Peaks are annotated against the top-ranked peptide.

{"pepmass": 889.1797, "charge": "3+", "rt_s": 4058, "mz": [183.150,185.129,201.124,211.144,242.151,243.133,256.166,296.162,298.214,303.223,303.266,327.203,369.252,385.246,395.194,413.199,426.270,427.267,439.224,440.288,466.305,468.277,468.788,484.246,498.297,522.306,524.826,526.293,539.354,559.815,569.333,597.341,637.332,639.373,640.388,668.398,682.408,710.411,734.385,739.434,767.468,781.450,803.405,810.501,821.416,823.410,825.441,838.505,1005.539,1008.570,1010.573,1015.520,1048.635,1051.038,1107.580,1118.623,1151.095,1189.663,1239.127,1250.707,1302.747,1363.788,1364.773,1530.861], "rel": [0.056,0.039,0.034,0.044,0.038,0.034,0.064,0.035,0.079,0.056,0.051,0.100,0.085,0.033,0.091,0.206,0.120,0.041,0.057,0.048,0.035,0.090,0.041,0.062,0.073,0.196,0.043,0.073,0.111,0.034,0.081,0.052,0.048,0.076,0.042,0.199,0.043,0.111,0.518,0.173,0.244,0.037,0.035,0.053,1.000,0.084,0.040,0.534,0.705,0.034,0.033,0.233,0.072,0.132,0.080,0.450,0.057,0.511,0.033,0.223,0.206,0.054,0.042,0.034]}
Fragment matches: 522.31 [y4] | 637.33 [y5] | 734.39 [y6] | 821.42 [y7] | 1005.54 [y8] | 1118.62 [y9] | 559.82 [y9(2+)] | 1189.66 [y10] | 1302.75 [y11] | 1530.86 [y13] | 242.15 [b3] | 426.27 [b4] | 539.35 [b5] | 668.40 [b6] | 767.47 [b7] | 838.51 [b8] | 468.28 [b9(2+)] | 1048.64 [b10] | 524.83 [b10(2+)] | 1250.71 [b12] | 1363.79 [b13] | 803.41 [y7-18] | 183.15 [PI-28 internal] | 185.13 [IA internal] | 201.12 [IS internal] | 211.14 [PI internal] | 243.13 [LE internal] | 256.17 [AK(prop) internal] | 298.21 [K(prop)L internal] | 327.20 [AAK(prop) internal] | 369.25 [AK(prop)L internal] | 385.25 [IK(prop)S internal] | 440.29 [AAK(prop)L internal] | 498.30 [AK(prop)LE internal] | 639.37 [PISDII internal]
Potential peptides:
- VAAK(prop)LEVAPISDIIAIK(prop)SPDTFVR - 85%
- something else - 15%
Mods: propionylation on K4 and propionylation on K17
Theoretical neutral mass: 2664.5102 Da
Mass error: +2.6 ppm
Bond coverage: 18 of 23
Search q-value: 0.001
Species: Homo sapiens
Residues the ladder does not order: V1-A3, T21-R24

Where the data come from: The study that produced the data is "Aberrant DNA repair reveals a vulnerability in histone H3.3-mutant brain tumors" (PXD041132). The biological material was derived from Homo sapiens. Conditions of this sample: strain: U2OS; material: cells (histone gel bands from total extract). The proteins were cleaved with trypsin. Instrument used: Q Exactive HF. Fragmentation used: HCD.